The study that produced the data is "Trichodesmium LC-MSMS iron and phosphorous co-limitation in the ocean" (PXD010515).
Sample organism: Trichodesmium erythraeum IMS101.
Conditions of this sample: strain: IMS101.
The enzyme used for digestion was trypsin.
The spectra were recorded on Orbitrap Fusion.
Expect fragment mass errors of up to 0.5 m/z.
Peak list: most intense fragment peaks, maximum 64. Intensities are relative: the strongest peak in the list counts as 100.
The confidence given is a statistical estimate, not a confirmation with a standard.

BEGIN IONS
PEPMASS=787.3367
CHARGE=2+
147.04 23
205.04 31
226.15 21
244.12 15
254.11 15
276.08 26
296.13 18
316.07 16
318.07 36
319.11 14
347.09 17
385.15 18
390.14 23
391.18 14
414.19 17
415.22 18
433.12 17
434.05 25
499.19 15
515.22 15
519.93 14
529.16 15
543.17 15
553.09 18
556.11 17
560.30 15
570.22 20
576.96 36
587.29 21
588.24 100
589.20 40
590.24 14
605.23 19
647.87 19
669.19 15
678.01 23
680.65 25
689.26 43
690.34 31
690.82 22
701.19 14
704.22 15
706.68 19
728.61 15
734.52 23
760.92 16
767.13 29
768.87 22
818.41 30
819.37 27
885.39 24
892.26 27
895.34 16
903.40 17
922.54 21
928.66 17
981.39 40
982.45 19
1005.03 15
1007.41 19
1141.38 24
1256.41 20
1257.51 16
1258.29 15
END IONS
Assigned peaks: 147.04 = y1 +K, 390.14 = y3 +GW, 588.24 = y5 +PT, 689.26 = y6 +T, 818.41 = y7 +E, 981.39 = y8 +Y, 1141.38 = y9 +C(cam), 1256.41 = y10 +D, 205.04 = b2 +M(ox)G, 318.07 = b3 +L, 433.12 = b4 +D, 316.07 = y2-NH3, 570.22 = y5-H2O, 589.20 = y5 iso1, 982.45 = y8 iso1, 1257.51 = y10 iso1
Top candidate: M(ox)GLDC(cam)YETPTGWK (0.99)
Modified residues: oxidation on M1 and carbamidomethylation on C5
Calculated mass: 1572.6589 Da
Matched intensity: 35%
Bonds covered: 9 of 12
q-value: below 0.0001
Protein match: phosphoglucomutase (alpha-D-glucose-1,6-bisphosphate-dependent) (Tery_1084, Q116X2)
Position in protein: 336-348
Taxon: Trichodesmium erythraeum
Order not shown by the fragments: M1-G2, P9-T10, G11-W12